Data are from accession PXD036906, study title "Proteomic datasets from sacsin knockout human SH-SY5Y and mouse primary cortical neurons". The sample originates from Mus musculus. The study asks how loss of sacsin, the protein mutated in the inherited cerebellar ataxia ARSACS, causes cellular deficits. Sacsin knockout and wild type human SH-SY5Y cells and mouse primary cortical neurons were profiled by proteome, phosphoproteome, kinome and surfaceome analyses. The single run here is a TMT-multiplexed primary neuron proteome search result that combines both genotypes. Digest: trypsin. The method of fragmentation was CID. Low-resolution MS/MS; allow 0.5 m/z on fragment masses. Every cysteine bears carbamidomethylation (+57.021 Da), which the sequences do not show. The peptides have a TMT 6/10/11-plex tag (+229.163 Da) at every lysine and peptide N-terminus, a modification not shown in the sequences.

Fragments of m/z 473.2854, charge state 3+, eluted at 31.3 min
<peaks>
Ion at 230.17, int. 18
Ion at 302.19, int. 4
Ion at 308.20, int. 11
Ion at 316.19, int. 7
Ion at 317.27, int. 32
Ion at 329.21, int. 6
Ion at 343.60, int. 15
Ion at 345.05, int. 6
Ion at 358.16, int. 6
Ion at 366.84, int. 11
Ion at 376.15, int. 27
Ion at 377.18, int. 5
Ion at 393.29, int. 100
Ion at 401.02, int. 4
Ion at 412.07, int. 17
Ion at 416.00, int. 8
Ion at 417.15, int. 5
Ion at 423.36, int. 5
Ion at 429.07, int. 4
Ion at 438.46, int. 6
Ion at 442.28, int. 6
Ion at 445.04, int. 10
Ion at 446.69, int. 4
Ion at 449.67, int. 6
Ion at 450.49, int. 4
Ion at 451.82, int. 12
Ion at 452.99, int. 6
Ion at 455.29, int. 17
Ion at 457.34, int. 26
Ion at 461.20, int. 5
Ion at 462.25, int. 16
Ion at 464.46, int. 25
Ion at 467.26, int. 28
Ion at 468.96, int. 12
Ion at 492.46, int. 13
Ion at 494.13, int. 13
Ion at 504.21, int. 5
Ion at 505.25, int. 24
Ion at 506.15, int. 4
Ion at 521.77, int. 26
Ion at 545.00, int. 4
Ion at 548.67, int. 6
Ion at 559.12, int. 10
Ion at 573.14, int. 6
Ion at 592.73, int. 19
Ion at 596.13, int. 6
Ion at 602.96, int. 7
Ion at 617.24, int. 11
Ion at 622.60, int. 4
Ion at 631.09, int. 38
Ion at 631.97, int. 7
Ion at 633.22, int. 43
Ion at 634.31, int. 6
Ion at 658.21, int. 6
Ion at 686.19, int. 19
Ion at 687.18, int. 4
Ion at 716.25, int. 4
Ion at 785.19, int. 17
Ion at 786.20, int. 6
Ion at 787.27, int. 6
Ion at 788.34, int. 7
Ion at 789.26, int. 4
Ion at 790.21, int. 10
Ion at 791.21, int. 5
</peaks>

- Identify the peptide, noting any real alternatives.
  QSQLVQEK, secure, 99%

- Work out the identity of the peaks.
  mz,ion
317.27,y3++
343.60,b4++
366.84,y4++
376.15,y1
377.18,y1 M+1
393.29,b5++
445.04,b2
457.34,b6++
467.26,parent-H2O+++
505.25,y2
506.15,y2 M+1
521.77,b7++ or y7-H2O++
573.14,b3
633.22,y3
634.31,y3 M+1
686.19,b4
687.18,b4 M+1
785.19,b5
786.20,b5 M+1

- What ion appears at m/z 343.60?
  The peak at m/z 343.60 belongs to b4++, i.e. the first 4 residues (QSQL), charge 2+.

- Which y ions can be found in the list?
  y1, y2, y3 and y4.

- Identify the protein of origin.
  Alpha-taxilin (Txlna, Q6PAM1), residues 217 to 224.

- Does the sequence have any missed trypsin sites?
  Missed sites: 0.